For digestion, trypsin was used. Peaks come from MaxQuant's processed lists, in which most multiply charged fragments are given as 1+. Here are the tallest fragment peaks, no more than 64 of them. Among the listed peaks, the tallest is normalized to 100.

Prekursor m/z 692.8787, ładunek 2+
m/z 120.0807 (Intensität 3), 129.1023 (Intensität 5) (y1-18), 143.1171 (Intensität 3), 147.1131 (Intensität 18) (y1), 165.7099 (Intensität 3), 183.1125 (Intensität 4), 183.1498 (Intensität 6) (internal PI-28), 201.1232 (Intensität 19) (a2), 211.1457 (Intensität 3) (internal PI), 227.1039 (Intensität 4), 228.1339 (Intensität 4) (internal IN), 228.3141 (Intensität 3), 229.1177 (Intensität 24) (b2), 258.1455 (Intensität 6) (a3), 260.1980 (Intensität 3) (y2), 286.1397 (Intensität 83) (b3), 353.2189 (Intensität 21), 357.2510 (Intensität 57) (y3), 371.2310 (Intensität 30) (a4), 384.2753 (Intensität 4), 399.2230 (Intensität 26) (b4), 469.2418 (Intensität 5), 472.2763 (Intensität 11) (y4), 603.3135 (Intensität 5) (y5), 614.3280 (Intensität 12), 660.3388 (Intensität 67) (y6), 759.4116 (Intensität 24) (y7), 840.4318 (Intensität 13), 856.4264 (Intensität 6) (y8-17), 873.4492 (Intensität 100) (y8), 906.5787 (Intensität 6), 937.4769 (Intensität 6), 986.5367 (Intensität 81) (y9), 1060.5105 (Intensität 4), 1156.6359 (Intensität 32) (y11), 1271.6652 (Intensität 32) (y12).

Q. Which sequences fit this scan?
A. IN(deam)GLINVGMDPIK (almost certain, 99%)

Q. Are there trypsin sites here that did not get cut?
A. It has none.

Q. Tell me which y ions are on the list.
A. y1, y2, y3, y4, y5, y6, y7, y8, y9, y11 and y12.